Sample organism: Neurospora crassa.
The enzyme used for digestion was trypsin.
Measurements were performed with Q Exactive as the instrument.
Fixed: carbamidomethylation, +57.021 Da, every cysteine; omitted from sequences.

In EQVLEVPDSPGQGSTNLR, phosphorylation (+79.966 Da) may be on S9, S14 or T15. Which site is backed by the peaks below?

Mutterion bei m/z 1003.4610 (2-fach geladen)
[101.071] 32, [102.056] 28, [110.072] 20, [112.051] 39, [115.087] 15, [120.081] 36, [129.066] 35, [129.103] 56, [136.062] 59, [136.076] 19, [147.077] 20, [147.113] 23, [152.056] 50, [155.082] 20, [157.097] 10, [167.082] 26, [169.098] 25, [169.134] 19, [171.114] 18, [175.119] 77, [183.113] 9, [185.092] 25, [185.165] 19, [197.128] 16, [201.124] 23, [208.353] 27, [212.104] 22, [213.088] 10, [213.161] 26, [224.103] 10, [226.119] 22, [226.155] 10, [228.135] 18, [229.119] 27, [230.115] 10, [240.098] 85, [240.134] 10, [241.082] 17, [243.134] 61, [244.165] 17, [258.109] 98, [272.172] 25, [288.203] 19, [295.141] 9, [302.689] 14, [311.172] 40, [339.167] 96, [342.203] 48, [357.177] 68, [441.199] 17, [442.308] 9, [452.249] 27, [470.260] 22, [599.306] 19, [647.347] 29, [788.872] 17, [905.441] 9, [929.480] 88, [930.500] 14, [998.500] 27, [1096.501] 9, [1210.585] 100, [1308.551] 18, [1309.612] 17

The fragment evidence, y6 at 647.347 and y9 at 929.480, agrees with S9 but not with S14. Putting the modification on S9 matches y6 at 647.347 and y9 at 929.480; putting it on T15 does not. The position is S9, as in EQVLEVPDS[+79.9663]PGQGSTNLR.

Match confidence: high
Ions assigned:
imm Q: 101.071
a1: 102.056
internal PG: 155.082
internal VP-CO: 169.134
y1: 175.119
internal PD-CO: 185.092
internal VL-CO: 185.165
internal VP: 197.128
internal EV-CO: 201.124
internal PD: 213.088
internal VL: 213.161
internal QV: 228.135
internal EV: 229.119
a2: 230.115
b2-H2O: 240.098
b2-NH3: 241.082
internal LE: 243.134
b2: 258.109
y2: 288.203
b3-H2O: 339.167
internal VLE: 342.203
b3: 357.177
internal EVPD: 441.199
b4-H2O: 452.249
b4: 470.260
b5: 599.306
y6: 647.347
y9: 929.480
y10-H3PO4: 998.500
y12-H3PO4: 1210.585
y12: 1308.551